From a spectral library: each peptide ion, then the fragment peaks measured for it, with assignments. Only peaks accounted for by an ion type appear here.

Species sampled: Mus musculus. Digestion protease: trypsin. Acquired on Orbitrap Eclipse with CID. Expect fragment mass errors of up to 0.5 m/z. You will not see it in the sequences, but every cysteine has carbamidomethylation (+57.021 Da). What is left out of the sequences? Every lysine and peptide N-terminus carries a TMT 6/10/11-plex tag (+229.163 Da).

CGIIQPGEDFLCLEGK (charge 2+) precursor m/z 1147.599
390.2|0.13 b1
433.4|0.23 y2
434.4|0.07 y2 13C
447.2|0.25 b2
448.3|0.08 b2 13C
532.4|0.29 a3
560.3|0.58 b3
561.3|0.29 b3 13C
562.4|0.20 y3
645.4|0.08 a4
673.4|0.50 b4
675.5|0.24 y4
773.4|0.12 a5
801.4|1.00 b5
835.4|0.15 y5
948.4|0.08 y6
1084.5|0.10 b8
1095.5|0.43 y7
1493.6|0.42 y11
Match probability: 99%